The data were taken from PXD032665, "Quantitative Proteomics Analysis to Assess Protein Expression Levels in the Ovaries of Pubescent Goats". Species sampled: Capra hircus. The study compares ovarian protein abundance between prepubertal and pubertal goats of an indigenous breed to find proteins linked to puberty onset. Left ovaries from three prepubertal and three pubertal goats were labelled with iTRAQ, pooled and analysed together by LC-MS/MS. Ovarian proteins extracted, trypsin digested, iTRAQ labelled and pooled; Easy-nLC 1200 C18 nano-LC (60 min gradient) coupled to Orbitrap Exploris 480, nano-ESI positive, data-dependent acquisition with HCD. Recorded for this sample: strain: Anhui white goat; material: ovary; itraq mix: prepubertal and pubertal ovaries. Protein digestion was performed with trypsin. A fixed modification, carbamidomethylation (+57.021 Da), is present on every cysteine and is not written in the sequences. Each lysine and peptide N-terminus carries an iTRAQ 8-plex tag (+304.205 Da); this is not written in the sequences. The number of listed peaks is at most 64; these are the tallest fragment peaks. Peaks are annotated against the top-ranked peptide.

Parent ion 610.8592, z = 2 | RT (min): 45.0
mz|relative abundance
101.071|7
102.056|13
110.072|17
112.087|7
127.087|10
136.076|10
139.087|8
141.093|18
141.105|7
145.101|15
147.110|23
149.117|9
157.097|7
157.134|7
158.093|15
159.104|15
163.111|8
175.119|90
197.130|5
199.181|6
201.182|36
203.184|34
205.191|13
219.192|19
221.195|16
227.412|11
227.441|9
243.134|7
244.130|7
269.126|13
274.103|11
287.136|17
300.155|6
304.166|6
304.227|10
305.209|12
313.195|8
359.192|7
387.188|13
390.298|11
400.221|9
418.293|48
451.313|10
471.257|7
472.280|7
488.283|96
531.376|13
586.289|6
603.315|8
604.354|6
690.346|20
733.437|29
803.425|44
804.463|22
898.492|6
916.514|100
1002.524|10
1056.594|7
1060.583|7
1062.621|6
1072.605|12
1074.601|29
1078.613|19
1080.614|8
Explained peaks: [(102.056, "E immonium"), (112.087, "R-NH3 immonium"), (158.093, "y1-NH3"), (175.119, "y1"), (243.134, "int LE"), (274.103, "int SDA"), (287.136, "y2-NH3"), (300.155, "int DAL"), (304.166, "y2"), (387.188, "int LSDA"), (390.298, "a1"), (400.221, "y3-NH3"), (418.293, "b1"), (471.257, "y4-NH3"), (488.283, "y4"), (531.376, "b2"), (586.289, "y5-NH3"), (603.315, "y5"), (690.346, "y6"), (733.437, "b4"), (803.425, "y7"), (804.463, "b5")]
Ranked matches:
1. LLSDALER, probability 99%
Elemental formula: C46[13C]7H93N14[15N]O17
Intensity explained: 46%
Bond coverage: 7 of 7
Taxon: Capra hircus
Stretches of unproven order: none